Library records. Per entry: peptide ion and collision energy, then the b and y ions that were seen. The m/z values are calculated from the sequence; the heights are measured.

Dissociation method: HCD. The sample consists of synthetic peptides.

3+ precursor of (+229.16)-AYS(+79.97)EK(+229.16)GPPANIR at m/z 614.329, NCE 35
833.934 5 b11++
777.392 14 b10++
724.410 36 y7
667.389 32 y6
605.859 63 y9++
587.799 28 b6++
570.336 19 y5
559.288 15 b5++
541.338 47 y8++
464.271 19 b2
402.246 5 y3
334.198 8 y6++
301.207 39 b1
288.203 13 y2
175.119 100 y1

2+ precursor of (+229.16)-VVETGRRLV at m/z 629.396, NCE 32
929.553 24 y8
871.520 18 b6
830.484 15 y7
715.419 6 b5
701.442 53 y6
658.397 6 b4
570.856 44 b8++
557.350 79 b3
514.314 100 b7++
465.280 6 y8++
436.264 3 b6++
428.307 18 b2
387.271 41 y3
351.224 6 y6++
329.239 44 b1
231.170 6 y2

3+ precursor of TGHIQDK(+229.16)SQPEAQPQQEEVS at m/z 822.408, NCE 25
1241.564 3 y11
1224.653 6 b9
1131.053 29 b18++
1066.532 14 b17++
1002.011 19 b16++
937.982 28 b15++
825.426 100 b13++
816.373 27 y7
761.397 15 b12++
725.878 6 b11++
612.830 27 b9++
505.285 3 b7++
463.203 4 y4
205.118 8 y2

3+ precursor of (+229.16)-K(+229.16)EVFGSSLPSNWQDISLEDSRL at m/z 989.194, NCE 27
1659.797 9 y14
1562.745 1 y13
1475.713 1 y12
1361.670 5 y11
1306.777 18 b8
1296.173 5 b19++
1238.660 2 b18++
1193.693 6 b7
1175.590 12 y10
1174.139 2 b17++
1117.597 3 b16++
1106.661 2 b6
1074.080 8 b15++
1047.532 12 y9
1019.629 2 b5
1017.538 18 b14++
962.608 3 b4
960.025 7 b13++
932.505 12 y8
895.996 9 b12++
886.944 3 y15++
830.402 33 y14++
819.421 23 y7
815.539 2 b3
802.956 16 b11++
745.935 8 b10++
732.389 5 y6
716.471 1 b2
702.419 4 b9++
681.338 1 y11++
653.892 100 b8++
619.305 7 y5
597.350 43 b7++
587.428 1 b1
553.834 8 b6++
510.318 3 b5++
490.262 7 y4
481.807 5 b4++
408.273 5 b3++
375.235 29 y3
358.739 4 b2++
288.203 1 y2

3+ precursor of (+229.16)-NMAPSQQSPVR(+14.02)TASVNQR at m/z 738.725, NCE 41
1073.525 4 b8
1020.528 3 b17++
986.493 5 b7
956.499 2 b16++
935.981 2 y17++
870.461 6 y16++
858.434 14 b6
849.943 5 b14++
834.942 8 y15++
775.406 26 y7
730.376 17 b5
678.871 2 y12++
674.358 14 y6
643.344 4 b4
614.841 2 y11++
603.321 10 y5
571.325 2 y10++
546.291 100 b3
516.289 5 y4
475.254 62 b2
417.220 10 y3
344.213 65 b1
303.178 7 y2
175.119 52 y1

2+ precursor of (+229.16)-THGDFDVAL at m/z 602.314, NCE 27
1072.526 1 b8
1001.489 5 b7
902.421 9 b6
787.394 1 b5
640.325 2 b4
536.767 35 b8++
501.248 54 b7++
468.277 2 b2
451.714 100 b6++
394.200 3 b5++
320.666 2 b4++
203.139 6 y2
132.102 2 y1

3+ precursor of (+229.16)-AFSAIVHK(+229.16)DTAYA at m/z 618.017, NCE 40
1133.615 3 y8
1034.547 9 y7
897.488 11 y6
818.497 27 b6
719.429 61 b5
714.424 7 b9++
606.345 100 b4
567.311 5 y8++
535.308 28 b3
478.282 5 b7++
448.276 10 b2
301.207 12 b1
253.118 4 y2

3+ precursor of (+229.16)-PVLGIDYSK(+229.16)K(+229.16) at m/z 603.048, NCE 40
1480.914 6 y9
1381.846 13 y8
1268.761 34 y7
1211.740 6 y6
1098.656 26 y5
1074.603 6 b8
987.571 8 b7
983.629 21 y4
824.508 61 b6
820.566 17 y3
740.961 10 y9++
733.534 9 y2
716.434 6 b9++
709.481 13 b5
691.426 43 y8++
634.884 31 y7++
606.374 7 y6++
596.397 37 b4
549.832 19 y5++
539.375 38 b3
492.318 100 y4++
426.291 65 b2
410.786 9 y3++
376.276 50 y1
327.223 4 b1

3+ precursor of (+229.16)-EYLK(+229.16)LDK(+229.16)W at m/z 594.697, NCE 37
1220.729 7 b6
1105.702 6 b5
790.466 27 y4
789.497 2 b7++
712.439 40 y7++
677.382 23 y3
635.360 17 b3
630.908 11 y6++
610.868 100 b6++
574.366 13 y5++
562.355 78 y2
553.355 8 b5++
522.276 18 b2
496.813 15 b4++
359.213 29 b1
205.097 6 y1

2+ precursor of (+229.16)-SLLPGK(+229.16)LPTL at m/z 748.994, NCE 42
1067.703 5 y8
1054.703 3 b6
954.619 33 y7
857.566 6 y6
800.544 3 y5
697.445 4 b5
683.447 3 b9++
640.423 1 b4
584.397 19 b7++
543.370 79 b3
527.855 41 b6++
477.813 3 y7++
443.286 5 y4
430.286 100 b2
330.202 10 y3
317.202 64 b1
233.150 4 y2

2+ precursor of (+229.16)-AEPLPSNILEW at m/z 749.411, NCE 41
1051.599 5 b8
938.514 53 b7
824.472 10 b6
640.387 100 b4
527.303 25 b3
430.250 36 b2
301.207 10 b1
205.097 8 y1

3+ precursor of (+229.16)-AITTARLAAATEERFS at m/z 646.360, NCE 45
1094.548 14 y10
981.464 15 y9
910.427 18 y8
839.389 14 y7
768.352 13 y6
764.930 11 b13++
700.409 19 b12++
687.424 34 b5
667.305 5 y5
635.888 17 b11++
616.387 58 b4
585.364 25 b10++
549.845 20 b9++
538.262 49 y4
515.339 57 b3
514.327 20 b8++
478.808 5 b7++
422.266 22 b6++
414.291 71 b2
409.219 44 y3
301.207 100 b1
253.118 20 y2
106.050 9 y1